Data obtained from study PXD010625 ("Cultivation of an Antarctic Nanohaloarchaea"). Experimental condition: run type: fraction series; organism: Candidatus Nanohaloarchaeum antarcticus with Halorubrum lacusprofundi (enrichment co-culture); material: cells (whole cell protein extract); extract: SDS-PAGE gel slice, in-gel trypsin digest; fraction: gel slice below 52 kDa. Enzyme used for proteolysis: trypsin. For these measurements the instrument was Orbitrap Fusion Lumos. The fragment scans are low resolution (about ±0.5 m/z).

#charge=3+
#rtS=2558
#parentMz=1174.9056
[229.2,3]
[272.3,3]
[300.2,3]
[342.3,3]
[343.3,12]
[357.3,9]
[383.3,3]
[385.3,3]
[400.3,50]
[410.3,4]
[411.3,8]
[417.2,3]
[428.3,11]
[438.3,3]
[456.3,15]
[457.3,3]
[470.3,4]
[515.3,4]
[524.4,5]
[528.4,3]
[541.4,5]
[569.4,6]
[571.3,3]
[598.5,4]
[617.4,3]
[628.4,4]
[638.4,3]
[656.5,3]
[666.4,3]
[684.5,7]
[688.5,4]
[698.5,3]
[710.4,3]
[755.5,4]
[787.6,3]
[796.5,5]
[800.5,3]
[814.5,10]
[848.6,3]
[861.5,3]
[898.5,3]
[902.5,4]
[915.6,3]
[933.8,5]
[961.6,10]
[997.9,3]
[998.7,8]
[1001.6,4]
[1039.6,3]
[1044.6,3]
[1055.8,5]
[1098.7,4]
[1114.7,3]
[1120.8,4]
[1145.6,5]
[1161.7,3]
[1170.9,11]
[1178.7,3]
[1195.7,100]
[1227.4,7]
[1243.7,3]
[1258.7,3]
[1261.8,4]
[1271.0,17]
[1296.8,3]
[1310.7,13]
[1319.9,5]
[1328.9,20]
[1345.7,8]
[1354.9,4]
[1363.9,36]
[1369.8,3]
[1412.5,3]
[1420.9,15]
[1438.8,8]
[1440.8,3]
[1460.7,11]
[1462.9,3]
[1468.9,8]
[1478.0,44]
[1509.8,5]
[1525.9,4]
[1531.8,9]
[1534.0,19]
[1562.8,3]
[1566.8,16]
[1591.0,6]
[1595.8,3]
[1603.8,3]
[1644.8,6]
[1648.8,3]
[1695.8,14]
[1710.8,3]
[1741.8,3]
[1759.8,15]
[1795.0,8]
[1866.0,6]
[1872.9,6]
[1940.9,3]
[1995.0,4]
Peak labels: 343.3 -> b4, 383.3 -> y3-NH3, 400.3 -> y3, 428.3 -> a5, 438.3 -> b5-H2O, 456.3 -> b5, 457.3 -> b5 isotope, 515.3 -> y4, 569.4 -> b6, 628.4 -> y5, 666.4 -> b7-H2O, 684.5 -> b7, 755.5 -> y12 2+, 796.5 -> y6-H2O, 814.5 -> y6, 933.8 -> y16 2+, 961.6 -> y7, 1055.8 -> y18 2+, 1098.7 -> y8, 1170.9 -> y20 2+, 1178.7 -> y9-NH3, 1195.7 -> y9, 1227.4 -> y21 2+, 1271.0 -> y22 2+, 1310.7 -> y10, 1363.9 -> y24 2+, 1438.8 -> y11, 1468.9 -> y26-H2O 2+, 1478.0 -> y26 2+, 1509.8 -> y12, 1566.8 -> y13, 1591.0 -> y28 2+, 1695.8 -> y14, 1710.8 -> b17-H2O, 1795.0 -> y15, 1866.0 -> y16, 1995.0 -> y17
Hits:
1. AGVDLIDLADSLTEDEAVEGAKDPHFWLDPQR - 99%
Error: -0.0 ppm | Explained intensity: 61% | Backbone bonds with an ion: 24 of 31 | Measured neutral mass: 3521.695 Da | Order not shown by the fragments: A1-D4, A9-D10, T13-E14, P30-R32